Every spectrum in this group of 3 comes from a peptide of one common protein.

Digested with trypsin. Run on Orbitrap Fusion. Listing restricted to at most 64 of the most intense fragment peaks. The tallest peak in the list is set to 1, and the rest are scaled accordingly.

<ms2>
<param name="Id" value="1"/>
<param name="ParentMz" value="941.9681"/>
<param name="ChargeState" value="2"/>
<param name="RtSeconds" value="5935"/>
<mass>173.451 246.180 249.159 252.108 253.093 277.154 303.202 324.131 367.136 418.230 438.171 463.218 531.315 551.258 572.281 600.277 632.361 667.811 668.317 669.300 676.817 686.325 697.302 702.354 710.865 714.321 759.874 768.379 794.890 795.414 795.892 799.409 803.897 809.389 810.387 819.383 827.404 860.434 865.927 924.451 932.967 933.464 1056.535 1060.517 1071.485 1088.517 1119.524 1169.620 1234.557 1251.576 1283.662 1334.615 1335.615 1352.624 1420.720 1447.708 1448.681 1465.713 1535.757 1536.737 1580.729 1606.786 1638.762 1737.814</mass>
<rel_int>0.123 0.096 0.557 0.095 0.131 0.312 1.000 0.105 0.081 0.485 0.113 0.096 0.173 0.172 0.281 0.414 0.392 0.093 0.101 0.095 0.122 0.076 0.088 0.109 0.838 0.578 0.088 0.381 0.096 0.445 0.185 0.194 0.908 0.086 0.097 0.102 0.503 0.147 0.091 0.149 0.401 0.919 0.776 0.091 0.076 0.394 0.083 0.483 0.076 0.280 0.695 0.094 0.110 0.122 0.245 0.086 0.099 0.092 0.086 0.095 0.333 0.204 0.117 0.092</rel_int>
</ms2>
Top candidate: YIADHNINFYTIDGVK
Confidence in the match: 99%
Marked peaks: 246.180: y2, 249.159: a2, 252.108: HN internal, 253.093: DH internal, 277.154: b2, 303.202: y3, 324.131: ADH internal, 367.136: DHN internal, 418.230: y4, 438.171: ADHN internal, 463.218: b4, 531.315: y5, 572.281: a5, 600.277: b5, 632.361: y6, 667.811: b11-H2O^2+, 668.317: b11-H2O^2+ iso1, 676.817: b11^2+, 686.325: a6, 702.354: y12-NH3^2+, 710.865: y12^2+, 714.321: b6, 768.379: y13^2+, 794.890: y14-H2O^2+, 799.409: a7, 803.897: y14^2+, 809.389: b7-H2O, 819.383: b14^2+, 827.404: b7, 860.434: y15^2+, 932.967: precursor-H2O^2+, 933.464: precursor-NH3^2+, 1056.535: y9, 1060.517: a9, 1071.485: b9-NH3, 1088.517: b9, 1169.620: y10, 1234.557: b10-NH3, 1251.576: b10, 1283.662: y11, 1334.615: b11-H2O, 1335.615: b11-H2O iso1, 1352.624: b11, 1420.720: y12, 1447.708: b12-H2O, 1448.681: b12-NH3, 1465.713: b12, 1535.757: y13, 1580.729: b13, 1606.786: y14

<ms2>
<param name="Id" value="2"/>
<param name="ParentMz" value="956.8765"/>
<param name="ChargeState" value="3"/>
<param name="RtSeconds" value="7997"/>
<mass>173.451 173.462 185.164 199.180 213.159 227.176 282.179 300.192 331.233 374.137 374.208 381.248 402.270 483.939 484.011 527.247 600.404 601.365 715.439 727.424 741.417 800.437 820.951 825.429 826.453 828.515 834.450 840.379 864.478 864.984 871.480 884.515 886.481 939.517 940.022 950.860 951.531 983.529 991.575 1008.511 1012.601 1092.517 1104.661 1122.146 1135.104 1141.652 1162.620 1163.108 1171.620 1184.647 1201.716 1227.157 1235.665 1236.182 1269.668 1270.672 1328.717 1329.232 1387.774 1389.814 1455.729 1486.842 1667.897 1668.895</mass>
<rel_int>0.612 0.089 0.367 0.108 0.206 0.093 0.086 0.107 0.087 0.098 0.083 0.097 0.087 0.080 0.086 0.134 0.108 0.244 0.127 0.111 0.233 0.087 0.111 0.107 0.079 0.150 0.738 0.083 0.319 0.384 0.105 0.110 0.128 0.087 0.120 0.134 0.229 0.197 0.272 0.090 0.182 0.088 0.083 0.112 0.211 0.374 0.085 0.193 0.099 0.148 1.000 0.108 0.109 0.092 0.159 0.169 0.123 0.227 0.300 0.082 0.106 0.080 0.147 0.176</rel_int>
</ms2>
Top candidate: VISVLDRTKEPGSVGEPLYLDVVAALK
Confidence in the match: 99%
Marked peaks: 185.164: a2, 213.159: b2, 282.179: b3-H2O, 300.192: b3, 331.233: y3, 374.208: PLY internal, 381.248: b4-H2O, 402.270: y4, 527.247: PGSVGE internal, 600.404: y6, 601.365: y11^2+, 715.439: y7, 741.417: b14^2+, 828.515: y8, 834.450: b16^2+, 864.478: y17^2+, 864.984: y17^2+ iso1, 884.515: b8, 939.517: b18^2+, 940.022: b18^2+ iso1, 950.860: precursor-H2O^3+, 991.575: y9, 1012.601: b9, 1104.661: y10, 1135.104: b21^2+, 1141.652: b10, 1184.647: b22^2+, 1201.716: y11, 1227.157: y23-NH3^2+, 1235.665: y23^2+, 1328.717: y25^2+, 1387.774: y13, 1486.842: y14, 1667.897: b16, 1668.895: b16 iso1

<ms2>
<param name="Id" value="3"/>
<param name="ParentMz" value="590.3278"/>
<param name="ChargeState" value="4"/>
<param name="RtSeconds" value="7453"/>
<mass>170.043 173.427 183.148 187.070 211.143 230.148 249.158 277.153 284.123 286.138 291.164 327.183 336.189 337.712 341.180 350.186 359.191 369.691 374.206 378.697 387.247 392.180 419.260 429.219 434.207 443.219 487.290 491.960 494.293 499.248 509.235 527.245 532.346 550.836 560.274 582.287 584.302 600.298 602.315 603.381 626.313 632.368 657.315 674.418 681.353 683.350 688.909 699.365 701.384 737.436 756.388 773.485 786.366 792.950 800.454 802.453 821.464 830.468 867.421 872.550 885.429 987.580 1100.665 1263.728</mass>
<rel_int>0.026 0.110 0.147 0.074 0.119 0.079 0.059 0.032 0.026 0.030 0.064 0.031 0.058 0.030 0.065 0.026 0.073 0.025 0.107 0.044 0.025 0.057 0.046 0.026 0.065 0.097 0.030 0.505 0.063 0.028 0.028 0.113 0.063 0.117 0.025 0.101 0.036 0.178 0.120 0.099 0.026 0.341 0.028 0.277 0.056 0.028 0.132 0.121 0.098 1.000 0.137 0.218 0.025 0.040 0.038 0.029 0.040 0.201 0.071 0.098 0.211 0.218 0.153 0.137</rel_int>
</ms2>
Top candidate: TKEPGSVGEPLYLDVVAALKGSK
Confidence in the match: 99%
Marked peaks: 183.148: PL-CO internal, 187.070: GE internal, 211.143: PL internal, 230.148: b2, 249.158: LY-CO internal, 277.153: LY internal, 284.123: EPG internal, 286.138: VGE internal, 291.164: y3, 337.712: y7^2+, 341.180: b3-H2O, 350.186: b7^2+, 359.191: b3, 369.691: b8-H2O^2+, 374.206: PLY internal, 378.697: b8^2+, 387.247: y8^2+, 392.180: YLD internal, 419.260: y4, 443.219: b9^2+, 487.290: PLYL internal, 491.960: y14^3+, 494.293: y10^2+, 527.245: PGSVGE internal, 532.346: y5, 550.836: y11^2+, 582.287: b6-H2O, 600.298: b6, 602.315: PLYLD internal, 603.381: y6, 632.368: y12^2+, 674.418: y7, 681.353: b7-H2O, 688.909: y13^2+, 699.365: b7, 701.384: PLYLDV internal, 737.436: y14^2+, 756.388: b8, 773.485: y8, 792.950: y15-H2O^2+, 821.464: y16-H2O^2+, 830.468: y16^2+, 867.421: b9-H2O, 872.550: y9, 885.429: b9, 987.580: y10, 1100.665: y11, 1263.728: y12

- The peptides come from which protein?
  Pyruvate:ferredoxin (Flavodoxin) oxidoreductase (nifJ, A0ABV1D9L2, Enterocloster hominis).

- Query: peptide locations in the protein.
  VISVLDRTKEPGSVGEPLYLDVVAALK (323-349), TKEPGSVGEPLYLDVVAALKGSK (330-352), YIADHNINFYTIDGVK (528-543).

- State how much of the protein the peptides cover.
  46 out of 936 residues (5%).